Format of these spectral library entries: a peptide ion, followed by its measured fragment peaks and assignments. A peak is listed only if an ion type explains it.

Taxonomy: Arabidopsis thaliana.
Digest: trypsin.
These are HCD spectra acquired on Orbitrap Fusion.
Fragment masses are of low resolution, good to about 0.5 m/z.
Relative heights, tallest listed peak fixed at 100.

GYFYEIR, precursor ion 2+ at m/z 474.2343
<pre>
> mz 221.0 height 16 ion b2
> mz 271.1 height 9 ion y2-NH3
> mz 288.2 height 38 ion y2
> mz 399.2 height 3 ion y3-H2O
> mz 417.3 height 31 ion y3
> mz 418.3 height 5 ion y3 M+1
> mz 465.4 height 5 ion precursor-H2O++
> mz 563.3 height 3 ion y4-NH3
> mz 580.3 height 73 ion y4
> mz 581.4 height 26 ion y4 M+1
> mz 710.3 height 3 ion y5-NH3
> mz 711.2 height 1 ion y5-NH3 M+1
> mz 727.4 height 100 ion y5
> mz 728.3 height 45 ion y5 M+1
</pre>
Certainty: 0.98

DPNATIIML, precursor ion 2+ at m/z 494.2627
<pre>
> mz 263.1 height 52 ion y2
> mz 327.2 height 12 ion b3
> mz 380.2 height 3 ion b4-H2O
> mz 398.2 height 33 ion b4
> mz 399.1 height 6 ion b4 M+1
> mz 481.2 height 77 ion b5-H2O
> mz 482.3 height 24 ion b5-H2O M+1
> mz 499.2 height 41 ion b5
> mz 500.2 height 13 ion b5 M+1
> mz 584.3 height 9 ion a6
> mz 594.3 height 100 ion b6-H2O
> mz 595.4 height 47 ion b6-H2O M+1
> mz 612.3 height 51 ion b6
> mz 613.3 height 17 ion b6 M+1
> mz 697.4 height 4 ion a7
> mz 707.4 height 16 ion b7-H2O
> mz 725.4 height 40 ion b7
> mz 726.4 height 13 ion b7 M+1
> mz 856.4 height 3 ion b8
</pre>
Certainty: 0.99

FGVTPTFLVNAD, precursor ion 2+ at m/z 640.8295
<pre>
> mz 205.1 height 100 ion y2 or b2
> mz 302.1 height 27 ion y3-NH3
> mz 304.1 height 22 ion b3
> mz 319.1 height 32 ion y3
> mz 387.2 height 32 ion b4-H2O
> mz 401.2 height 22 ion y4-NH3
> mz 502.2 height 23 ion b5
> mz 603.3 height 24 ion b6
> mz 750.5 height 30 ion b7
> mz 845.4 height 21 ion b8-H2O
> mz 863.5 height 46 ion b8
</pre>
Certainty: 0.95

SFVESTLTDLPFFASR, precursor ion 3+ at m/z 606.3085
<pre>
> mz 207.0 height 21 ion a2
> mz 217.1 height 12 ion b2-H2O
> mz 235.1 height 14 ion b2
> mz 245.2 height 8 ion y2-NH3
> mz 334.2 height 10 ion b3
> mz 362.7 height 22 ion y6++
> mz 480.2 height 19 ion y4
> mz 627.3 height 20 ion y5
> mz 634.5 height 3 ion y11++
> mz 706.4 height 4 ion y6-H2O
> mz 724.4 height 100 ion y6
> mz 725.3 height 35 ion y6 M+1
> mz 764.3 height 4 ion b7
> mz 837.5 height 6 ion y7
> mz 952.5 height 11 ion y8
</pre>
Certainty: 0.99